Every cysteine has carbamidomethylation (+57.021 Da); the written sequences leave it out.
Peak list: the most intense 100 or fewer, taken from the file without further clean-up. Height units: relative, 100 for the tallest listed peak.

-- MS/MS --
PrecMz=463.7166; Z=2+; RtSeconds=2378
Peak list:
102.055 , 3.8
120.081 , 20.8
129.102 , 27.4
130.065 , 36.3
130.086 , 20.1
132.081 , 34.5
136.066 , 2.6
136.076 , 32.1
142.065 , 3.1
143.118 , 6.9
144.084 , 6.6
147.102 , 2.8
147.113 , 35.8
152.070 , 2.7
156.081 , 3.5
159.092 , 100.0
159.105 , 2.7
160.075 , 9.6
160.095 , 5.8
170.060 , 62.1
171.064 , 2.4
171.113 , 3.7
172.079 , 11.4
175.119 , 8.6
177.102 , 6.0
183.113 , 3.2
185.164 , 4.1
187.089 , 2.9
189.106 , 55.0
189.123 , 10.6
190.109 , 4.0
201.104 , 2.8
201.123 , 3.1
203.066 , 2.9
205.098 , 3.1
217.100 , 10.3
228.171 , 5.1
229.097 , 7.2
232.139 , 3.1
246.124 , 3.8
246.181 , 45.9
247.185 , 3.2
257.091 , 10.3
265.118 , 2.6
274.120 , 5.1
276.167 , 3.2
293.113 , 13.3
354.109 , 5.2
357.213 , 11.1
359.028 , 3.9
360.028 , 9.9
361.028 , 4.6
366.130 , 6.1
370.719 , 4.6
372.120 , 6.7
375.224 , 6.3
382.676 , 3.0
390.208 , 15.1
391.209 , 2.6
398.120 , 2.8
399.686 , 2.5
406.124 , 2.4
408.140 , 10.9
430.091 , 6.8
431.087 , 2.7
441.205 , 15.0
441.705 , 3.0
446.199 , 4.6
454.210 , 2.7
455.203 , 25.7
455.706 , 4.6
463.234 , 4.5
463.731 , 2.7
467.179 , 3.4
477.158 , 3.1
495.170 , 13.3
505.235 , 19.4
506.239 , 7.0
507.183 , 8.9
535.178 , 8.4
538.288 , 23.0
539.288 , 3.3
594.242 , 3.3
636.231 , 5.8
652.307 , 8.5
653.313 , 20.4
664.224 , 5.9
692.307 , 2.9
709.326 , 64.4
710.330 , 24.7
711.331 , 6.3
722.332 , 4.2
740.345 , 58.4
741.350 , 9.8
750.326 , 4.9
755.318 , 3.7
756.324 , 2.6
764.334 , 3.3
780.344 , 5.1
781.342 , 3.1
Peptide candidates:
1) WSDYEVK 99%
Mods: none
Monoisotopic mass: 925.4181 Da
Error: +0.5 ppm
Explained intensity: 42%
Bonds covered: 6 of 6
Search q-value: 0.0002
Protein: ABC transporter domain-containing protein (AXG93_4343s1270, A0A176VU79)
Position in protein: 483-489
Taxon: Marchantia polymorpha
Observed mass: 925.419 Da
Fragment annotation:
| m/z | ion |
|---|---|
| 102.055 | immonium E |
| 129.102 | y1-H2O |
| 130.086 | y1-NH3 |
| 136.076 | immonium Y |
| 147.113 | y1 |
| 159.092 | immonium W |
| 160.095 | immonium W 13C |
| 228.171 | y2-H2O |
| 246.124 | a2 |
| 246.181 | y2 |
| 247.185 | y2 13C |
| 274.120 | b2 |
| 357.213 | y3-H2O |
| 366.130 | int SDY |
| 375.224 | y3 |
| 408.140 | int DYE |
| 455.203 | p-NH3²⁺ |
| 455.706 | p-NH3²⁺ 13C |
| 495.170 | int SDYE |
| 538.288 | y4 |
| 539.288 | y4 13C |
| 653.313 | y5 |
| 722.332 | y6-H2O |
| 740.345 | y6 |
| 741.350 | y6 13C |

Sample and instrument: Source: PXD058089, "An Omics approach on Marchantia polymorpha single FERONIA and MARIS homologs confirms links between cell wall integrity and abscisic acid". Sample origin: Marchantia polymorpha. Experimental condition: run type: fraction series; material: thallus with rhizoids; pooled conditions: Tak-1, Tak-2, Mpfer-1, Mpmri-1; extract: strong cation exchange fractionation; fraction: SCX fraction 6. Proteins were subjected to digestion with trypsin. Note that the data were acquired on Q Exactive Plus with HCD fragmentation.